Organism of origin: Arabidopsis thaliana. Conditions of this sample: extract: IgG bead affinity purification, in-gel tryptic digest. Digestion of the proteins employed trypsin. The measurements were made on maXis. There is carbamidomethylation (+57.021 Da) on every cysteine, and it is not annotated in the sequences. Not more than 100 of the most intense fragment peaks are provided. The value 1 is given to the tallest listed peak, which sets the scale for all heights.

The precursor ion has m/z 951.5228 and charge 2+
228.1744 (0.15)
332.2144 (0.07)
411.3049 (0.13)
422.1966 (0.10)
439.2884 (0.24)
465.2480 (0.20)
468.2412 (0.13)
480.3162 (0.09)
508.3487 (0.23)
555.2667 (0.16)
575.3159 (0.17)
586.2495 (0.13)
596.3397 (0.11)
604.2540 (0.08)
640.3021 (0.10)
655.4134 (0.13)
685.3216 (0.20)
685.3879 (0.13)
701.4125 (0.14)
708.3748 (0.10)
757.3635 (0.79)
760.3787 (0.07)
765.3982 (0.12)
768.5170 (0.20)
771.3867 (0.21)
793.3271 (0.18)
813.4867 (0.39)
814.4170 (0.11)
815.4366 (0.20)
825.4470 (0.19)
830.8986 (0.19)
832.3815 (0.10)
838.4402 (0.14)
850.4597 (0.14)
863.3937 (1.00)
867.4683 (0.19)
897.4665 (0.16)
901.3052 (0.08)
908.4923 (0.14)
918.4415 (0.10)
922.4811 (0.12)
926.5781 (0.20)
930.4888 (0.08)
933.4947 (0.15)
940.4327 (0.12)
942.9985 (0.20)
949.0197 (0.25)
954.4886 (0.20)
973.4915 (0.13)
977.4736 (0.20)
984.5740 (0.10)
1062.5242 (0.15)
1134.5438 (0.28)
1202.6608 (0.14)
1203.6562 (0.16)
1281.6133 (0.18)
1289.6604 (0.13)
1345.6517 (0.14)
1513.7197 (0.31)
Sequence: LLPLAIFSALPSEQQM[Oxidation]K
Probability: 90%
Other contenders: -
PTMs: oxidation on M16
Mass error: -1.1 ppm
Backbone bonds with an ion: 6 of 16
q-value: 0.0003
Order not shown by the fragments: P3-A5, S8-A9, P11-K17
Peaks accounted for:
m/z 863.3937: y7
m/z 1134.5438: y10
m/z 508.3487: b5
m/z 926.5781: b9
m/z 1281.6133: y11
m/z 838.4402: y15 2+